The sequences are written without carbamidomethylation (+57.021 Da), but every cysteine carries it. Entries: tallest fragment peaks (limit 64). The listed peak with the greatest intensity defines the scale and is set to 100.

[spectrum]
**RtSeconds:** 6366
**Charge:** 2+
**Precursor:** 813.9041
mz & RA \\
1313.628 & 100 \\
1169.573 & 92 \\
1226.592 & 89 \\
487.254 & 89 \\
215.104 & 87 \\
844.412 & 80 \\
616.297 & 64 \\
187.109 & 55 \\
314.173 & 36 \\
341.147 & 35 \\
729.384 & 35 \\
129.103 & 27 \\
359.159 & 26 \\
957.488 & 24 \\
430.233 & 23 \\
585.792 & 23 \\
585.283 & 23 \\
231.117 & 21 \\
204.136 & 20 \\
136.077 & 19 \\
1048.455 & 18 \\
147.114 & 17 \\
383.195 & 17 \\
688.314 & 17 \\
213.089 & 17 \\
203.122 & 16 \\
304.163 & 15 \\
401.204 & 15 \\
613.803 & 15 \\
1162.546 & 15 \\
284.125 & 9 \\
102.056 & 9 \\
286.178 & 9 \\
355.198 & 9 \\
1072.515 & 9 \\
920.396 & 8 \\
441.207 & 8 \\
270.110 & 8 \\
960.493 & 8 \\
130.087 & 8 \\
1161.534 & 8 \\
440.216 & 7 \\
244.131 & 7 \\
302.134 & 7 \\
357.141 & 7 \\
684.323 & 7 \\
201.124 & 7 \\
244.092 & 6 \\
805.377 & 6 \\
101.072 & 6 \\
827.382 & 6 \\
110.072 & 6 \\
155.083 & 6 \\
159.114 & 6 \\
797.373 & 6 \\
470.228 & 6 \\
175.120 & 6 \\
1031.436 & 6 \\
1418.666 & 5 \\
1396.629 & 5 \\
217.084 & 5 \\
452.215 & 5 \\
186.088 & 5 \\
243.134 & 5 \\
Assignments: 102.06 immonium E, 129.10 y1-H2O+, 130.09 y1-NH3+, 147.11 y1+, 155.08 int. GP, 187.11 a2+, 204.14 y2+, 213.09 int. PD, 215.10 b2+, 243.13 int. IE, 244.13 int. VSG, 270.11 int. GPD, 284.13 int. EGP, 286.18 a3+, 302.13 int. DVS, 314.17 b3+, 341.15 int. GPEG, 357.14 int. SGPD, 359.16 int. DVSG, 383.20 b4-H2O+, 401.20 b4+, 430.23 y4+, 440.22 b5-H2O+, 470.23 y5-NH3+, 487.25 y5+, 585.28 y11++, 613.80 y12++, 616.30 y6+, 729.38 y7+, 805.38 precursor-NH3++, 827.38 y8-NH3+, 844.41 y8+, 957.49 y9+, 1072.52 y10+, 1169.57 y11+, 1226.59 y12+, 1313.63 y13+
Suggested sequence: VDVSGPDIDIEGPEGK, 99%
Modifications: none
Elemental formula: C69H111N17O28
Mass error: +9.3 ppm
Cleavages seen: 13 of 15
Protein: Neuroblast differentiation-associated protein AHNAK (AHNAK, Q09666)
Location: 2420-2435

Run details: The sample derives from Homo sapiens. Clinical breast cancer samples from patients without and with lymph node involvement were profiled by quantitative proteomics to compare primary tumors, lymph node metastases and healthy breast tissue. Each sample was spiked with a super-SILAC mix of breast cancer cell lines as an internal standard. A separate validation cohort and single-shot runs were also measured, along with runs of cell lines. Sample details: strain: HMEC; material: cell line. Dissociation method: HCD.